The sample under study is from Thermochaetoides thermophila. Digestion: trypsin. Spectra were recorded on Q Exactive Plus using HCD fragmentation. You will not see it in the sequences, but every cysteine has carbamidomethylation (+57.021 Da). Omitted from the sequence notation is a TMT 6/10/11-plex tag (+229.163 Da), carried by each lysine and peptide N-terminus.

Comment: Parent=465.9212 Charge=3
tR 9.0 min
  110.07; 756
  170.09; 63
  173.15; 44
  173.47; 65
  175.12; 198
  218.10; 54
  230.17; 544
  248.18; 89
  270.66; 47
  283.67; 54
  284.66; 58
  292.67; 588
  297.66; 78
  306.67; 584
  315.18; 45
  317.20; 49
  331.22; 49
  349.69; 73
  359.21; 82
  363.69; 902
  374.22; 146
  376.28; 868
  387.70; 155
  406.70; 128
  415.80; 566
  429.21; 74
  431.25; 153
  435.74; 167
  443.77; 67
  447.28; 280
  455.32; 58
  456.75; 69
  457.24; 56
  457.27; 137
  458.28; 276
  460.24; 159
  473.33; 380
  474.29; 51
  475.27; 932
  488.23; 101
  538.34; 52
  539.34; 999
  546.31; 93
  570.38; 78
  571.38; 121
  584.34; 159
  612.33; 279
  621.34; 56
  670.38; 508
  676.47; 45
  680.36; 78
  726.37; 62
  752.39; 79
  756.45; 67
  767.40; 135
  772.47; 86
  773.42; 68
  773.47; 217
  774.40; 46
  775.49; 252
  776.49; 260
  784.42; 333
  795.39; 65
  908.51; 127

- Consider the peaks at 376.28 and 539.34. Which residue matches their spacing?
  Gap: 163.06 | Match: tyrosine (Y) | Residue mass: 163.06

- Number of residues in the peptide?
  Residue count: 8.

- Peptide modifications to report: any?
  No, none to report.

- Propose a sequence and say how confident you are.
  #1 SGTHNMYK: near certain

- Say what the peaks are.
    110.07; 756 immonium H
  170.09; 63 ?
  173.15; 44 ?
  173.47; 65 ?
  175.12; 198 ?
  218.10; 54 ?
  230.17; 544 cleaved tag
  248.18; 89 ?
  270.66; 47 ?
  283.67; 54 ?
  284.66; 58 ?
  292.67; 588 ?
  297.66; 78 b4-18^2
  306.67; 584 b4^2
  315.18; 45 ?
  317.20; 49 b1
  331.22; 49 ?
  349.69; 73 ?
  359.21; 82 ?
  363.69; 902 b5^2
  374.22; 146 b2
  376.28; 868 y1
  387.70; 155 ?
  406.70; 128 ?
  415.80; 566 ?
  429.21; 74 b6^2
  431.25; 153 ?
  435.74; 167 ?
  443.77; 67 ?
  447.28; 280 a3
  455.32; 58 ?
  456.75; 69 ?
  457.24; 56 ?
  457.27; 137 ?
  458.28; 276 ?
  460.24; 159 precursor-17^3
  473.33; 380 ?
  474.29; 51 ?
  475.27; 932 b3
  488.23; 101 ?
  538.34; 52 ?
  539.34; 999 y2
  546.31; 93 ?
  570.38; 78 ?
  571.38; 121 ?
  584.34; 159 a4
  612.33; 279 b4
  621.34; 56 ?
  670.38; 508 y3
  676.47; 45 ?
  680.36; 78 ?
  726.37; 62 b5
  752.39; 79 ?
  756.45; 67 ?
  767.40; 135 y4-17
  772.47; 86 ?
  773.42; 68 ?
  773.47; 217 ?
  774.40; 46 ?
  775.49; 252 ?
  776.49; 260 ?
  784.42; 333 y4
  795.39; 65 ?
  908.51; 127 ?

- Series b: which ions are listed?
  b1, b2, b3, b4, b5 and b6.